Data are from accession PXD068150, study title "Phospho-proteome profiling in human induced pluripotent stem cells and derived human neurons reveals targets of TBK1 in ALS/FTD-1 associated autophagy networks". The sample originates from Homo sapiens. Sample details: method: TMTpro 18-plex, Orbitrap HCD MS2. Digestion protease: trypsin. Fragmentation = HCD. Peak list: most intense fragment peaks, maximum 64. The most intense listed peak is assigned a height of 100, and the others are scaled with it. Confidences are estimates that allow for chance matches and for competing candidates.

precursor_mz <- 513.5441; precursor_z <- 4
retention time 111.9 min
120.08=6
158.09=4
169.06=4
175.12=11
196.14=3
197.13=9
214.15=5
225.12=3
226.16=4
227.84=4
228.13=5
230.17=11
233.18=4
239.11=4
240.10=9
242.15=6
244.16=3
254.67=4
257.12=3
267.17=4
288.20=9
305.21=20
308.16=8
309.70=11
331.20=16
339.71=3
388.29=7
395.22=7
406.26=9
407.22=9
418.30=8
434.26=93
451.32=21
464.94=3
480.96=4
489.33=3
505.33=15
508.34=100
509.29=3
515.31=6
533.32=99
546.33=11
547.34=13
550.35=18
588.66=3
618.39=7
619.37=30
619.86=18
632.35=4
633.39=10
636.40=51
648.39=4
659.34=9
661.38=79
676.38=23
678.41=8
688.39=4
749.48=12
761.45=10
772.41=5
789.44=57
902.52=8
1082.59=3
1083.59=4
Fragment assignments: y1 +R 175.12; y2 +L 288.20; y5 +NQE 659.34; y6++ +K(+304.21) 546.33; y7++ +F 619.86; y8++ +H 688.39; b1 +(+304.21)-L 418.30; b2 +E 547.34; b3 +E 676.38; b4++ +H 407.22; b6+++ +FK(+304.21) 464.94; b9+++ +NQE 588.66; y1-NH3 158.09; a3 648.39; prec-NH3++++ 509.29; immonium F 120.08; tag ion 305.21
ID: (+304.21)-LEEHFK(+304.21)NQELR
P(correct): 0.90
Modified residues: a TMTpro tag on the N-terminus and a TMTpro tag on K6; Elemental formula: C79[13C]14H149N21[15N]4O26; Calculated monoisotopic mass: 2050.1457 Da; Mass error: +0.8 ppm; Matched intensity: 16%; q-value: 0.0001
Looks chimeric with: (+304.21)-EVQQLQGK(+304.21) (3+), giving y1 451.32; y2 508.34; b2 533.32; y3 636.40; b3 661.38; y4 749.48; b4 789.44; b5 902.52